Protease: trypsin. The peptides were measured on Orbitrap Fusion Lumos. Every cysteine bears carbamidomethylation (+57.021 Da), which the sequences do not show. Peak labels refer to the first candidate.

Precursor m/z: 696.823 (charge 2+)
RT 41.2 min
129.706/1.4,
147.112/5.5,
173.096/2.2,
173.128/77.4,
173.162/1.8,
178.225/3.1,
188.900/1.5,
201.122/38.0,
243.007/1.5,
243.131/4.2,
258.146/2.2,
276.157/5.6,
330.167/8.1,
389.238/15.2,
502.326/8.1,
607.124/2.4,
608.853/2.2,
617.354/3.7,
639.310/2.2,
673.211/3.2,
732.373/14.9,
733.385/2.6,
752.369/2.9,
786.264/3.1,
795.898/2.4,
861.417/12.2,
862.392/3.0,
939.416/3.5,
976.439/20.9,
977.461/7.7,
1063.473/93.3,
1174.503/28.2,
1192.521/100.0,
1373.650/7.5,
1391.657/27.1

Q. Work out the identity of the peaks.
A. y1 (147.112), y2 (276.157), y3 (389.238), y4 (502.326), y5 (617.354), y6 (732.373), y7 (861.417), y8 (976.439), y9 (1063.473), y10 (1192.521), b2 (201.122), b3 (330.167), y2-H2O (258.146), y10-H2O (1174.503), a2 (173.128), internal LE (243.131)

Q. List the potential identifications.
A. SLESDEDDILEK 0.99

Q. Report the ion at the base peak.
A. At m/z 1192.521: y10, corresponding to the last 10 residues (ESDEDDILEK), charge 1+.

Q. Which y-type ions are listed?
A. y1, y2, y3, y4, y5, y6, y7, y8, y9 and y10.